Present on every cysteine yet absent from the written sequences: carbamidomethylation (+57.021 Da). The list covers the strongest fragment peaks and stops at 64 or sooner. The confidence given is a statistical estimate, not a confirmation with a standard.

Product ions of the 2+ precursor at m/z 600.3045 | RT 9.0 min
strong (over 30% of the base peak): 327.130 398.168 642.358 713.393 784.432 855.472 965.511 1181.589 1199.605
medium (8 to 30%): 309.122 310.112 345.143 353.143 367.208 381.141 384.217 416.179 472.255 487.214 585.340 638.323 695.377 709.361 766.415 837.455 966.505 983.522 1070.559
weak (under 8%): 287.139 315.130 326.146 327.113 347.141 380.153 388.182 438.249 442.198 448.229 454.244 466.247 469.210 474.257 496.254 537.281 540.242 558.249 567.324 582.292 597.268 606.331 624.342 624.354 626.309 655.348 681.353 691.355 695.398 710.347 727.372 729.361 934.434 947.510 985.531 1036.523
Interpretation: ESQAAAGLSHTK
Confidence: 0.99
Theoretical neutral mass: 1198.5942 Da
Precursor error: +0.2 ppm
Cleavages seen: 8 of 11
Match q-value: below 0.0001
Protein match: aldehyde dehydrogenase (NAD(+)) (BruAb2_0555, Q578G2)
Taxon: Brucella abortus
Matched peaks: 472.255 [y4] | 585.340 [y5 +L] | 642.358 [y6 +G] | 713.393 [y7 +A] | 784.432 [y8 +A] | 855.472 [y9 +A] | 983.522 [y10 +Q] | 1070.559 [y11 +S] | 345.143 [b3 +ESQ] | 416.179 [b4 +A] | 487.214 [b5 +A] | 558.249 [b6 +A] | 367.208 [y3-H2O] | 454.244 [y4-H2O] | 567.324 [y5-H2O] | 624.342 [y6-H2O] | 695.377 [y7-H2O] | 766.415 [y8-H2O] | 837.455 [y9-H2O] | 965.511 [y10-H2O] | 966.505 [y10-NH3] | 327.130 [b3-H2O] | 398.168 [b4-H2O] | 469.210 [b5-H2O] | 540.242 [b6-H2O] | 597.268 [b7-H2O] | 710.347 [b8-H2O] | 934.434 [b10-H2O] | 388.182 [a4] | 1199.605 [p] | 326.146 [internal SHT]

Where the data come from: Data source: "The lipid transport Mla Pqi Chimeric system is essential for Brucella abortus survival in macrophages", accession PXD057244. Sample source (organism): Brucella abortus. Sample conditions: material: cell lysate; extract: Strep-tag affinity pull-down of MpcA (MagStrep XT beads). Proteolytic enzyme: trypsin. Instrument | timsTOF Pro.